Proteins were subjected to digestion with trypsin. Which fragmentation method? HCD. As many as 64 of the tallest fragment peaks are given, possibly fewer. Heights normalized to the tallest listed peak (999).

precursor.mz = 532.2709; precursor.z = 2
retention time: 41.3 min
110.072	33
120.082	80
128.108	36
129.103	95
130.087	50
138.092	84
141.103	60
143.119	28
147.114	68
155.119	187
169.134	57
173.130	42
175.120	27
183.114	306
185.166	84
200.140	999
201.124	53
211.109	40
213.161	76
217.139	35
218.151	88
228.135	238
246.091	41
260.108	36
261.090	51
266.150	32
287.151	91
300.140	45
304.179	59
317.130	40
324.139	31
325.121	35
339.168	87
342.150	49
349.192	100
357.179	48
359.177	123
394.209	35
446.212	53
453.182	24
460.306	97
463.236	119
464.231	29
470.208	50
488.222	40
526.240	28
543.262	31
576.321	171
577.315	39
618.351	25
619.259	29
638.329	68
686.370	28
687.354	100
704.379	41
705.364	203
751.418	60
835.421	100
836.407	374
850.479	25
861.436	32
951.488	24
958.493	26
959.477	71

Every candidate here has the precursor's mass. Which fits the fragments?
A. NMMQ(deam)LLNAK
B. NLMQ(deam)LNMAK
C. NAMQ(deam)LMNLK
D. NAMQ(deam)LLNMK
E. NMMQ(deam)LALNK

B

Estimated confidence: 99%
Marked peaks:
mz,ion
147.11,y1
218.15,y2
349.19,y3
463.24,y4
576.32,y5
705.36,y6
836.41,y7
228.14,b2
359.18,b3
488.22,b4
129.10,y1-H2O
130.09,y1-NH3
201.12,y2-NH3
446.21,y4-NH3
211.11,b2-NH3
342.15,b3-NH3
470.21,b4-H2O
200.14,a2
246.09,internal-NM
261.09,internal-MQ(deam)
317.13,internal-NMA
357.18,internal-Q(deam)LN